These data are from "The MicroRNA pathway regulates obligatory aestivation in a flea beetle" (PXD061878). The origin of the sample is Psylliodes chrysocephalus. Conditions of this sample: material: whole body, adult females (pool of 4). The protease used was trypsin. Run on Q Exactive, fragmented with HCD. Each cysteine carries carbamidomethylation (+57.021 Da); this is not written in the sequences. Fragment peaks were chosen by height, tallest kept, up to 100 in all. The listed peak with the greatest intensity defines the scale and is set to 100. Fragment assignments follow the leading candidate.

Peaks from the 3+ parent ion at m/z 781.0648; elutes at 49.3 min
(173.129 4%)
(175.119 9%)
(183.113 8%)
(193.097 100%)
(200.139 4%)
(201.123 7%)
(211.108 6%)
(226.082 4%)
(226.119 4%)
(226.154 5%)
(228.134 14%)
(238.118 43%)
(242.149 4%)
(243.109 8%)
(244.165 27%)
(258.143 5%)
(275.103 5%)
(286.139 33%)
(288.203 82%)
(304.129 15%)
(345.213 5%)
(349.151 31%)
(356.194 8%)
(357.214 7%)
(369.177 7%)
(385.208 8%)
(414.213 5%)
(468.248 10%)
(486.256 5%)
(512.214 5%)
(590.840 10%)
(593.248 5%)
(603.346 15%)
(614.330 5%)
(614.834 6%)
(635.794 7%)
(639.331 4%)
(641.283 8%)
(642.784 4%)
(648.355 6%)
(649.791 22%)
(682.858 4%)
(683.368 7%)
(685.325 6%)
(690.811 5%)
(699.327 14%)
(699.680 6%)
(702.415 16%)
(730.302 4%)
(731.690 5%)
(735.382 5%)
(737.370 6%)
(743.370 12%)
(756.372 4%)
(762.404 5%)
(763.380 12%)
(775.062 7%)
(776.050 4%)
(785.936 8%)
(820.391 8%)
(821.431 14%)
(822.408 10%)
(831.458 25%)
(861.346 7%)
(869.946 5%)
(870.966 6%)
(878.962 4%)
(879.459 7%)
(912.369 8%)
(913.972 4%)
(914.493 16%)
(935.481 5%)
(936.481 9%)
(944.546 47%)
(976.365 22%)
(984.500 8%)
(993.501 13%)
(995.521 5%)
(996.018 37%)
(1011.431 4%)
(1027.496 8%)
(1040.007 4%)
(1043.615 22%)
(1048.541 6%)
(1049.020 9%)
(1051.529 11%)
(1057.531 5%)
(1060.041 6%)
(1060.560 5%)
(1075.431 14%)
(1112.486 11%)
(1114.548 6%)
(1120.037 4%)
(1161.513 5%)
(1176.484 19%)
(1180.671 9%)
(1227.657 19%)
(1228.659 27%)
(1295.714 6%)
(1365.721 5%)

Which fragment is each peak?
- 175.12: y1
- 200.14: a2
- 211.11: b2-NH3
- 228.13: b2
- 288.20: y2
- 356.19: b3
- 590.84: y10++
- 603.35: y5
- 641.28: b11-NH3++
- 648.36: y11++
- 649.79: b11++
- 690.81: b12-NH3++
- 699.33: b12++
- 702.42: y6
- 743.37: y19+++
- 775.06: p-H2O+++
- 785.94: y13++
- 820.39: b14++
- 831.46: y7
- 878.96: y15++
- 879.46: y15++ 13C
- 936.48: y16++
- 944.55: y8
- 984.50: y17-H2O++
- 993.50: y17++
- 1027.50: b18++
- 1043.62: y9
- 1049.02: y18-NH3++
- 1057.53: y18++
- 1114.55: y19++
- 1161.51: b10
- 1180.67: y10
- 1295.71: y11

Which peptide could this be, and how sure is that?
INQNDADKFN[Deamidated]HVLEVTVDLR
Conf.: very strong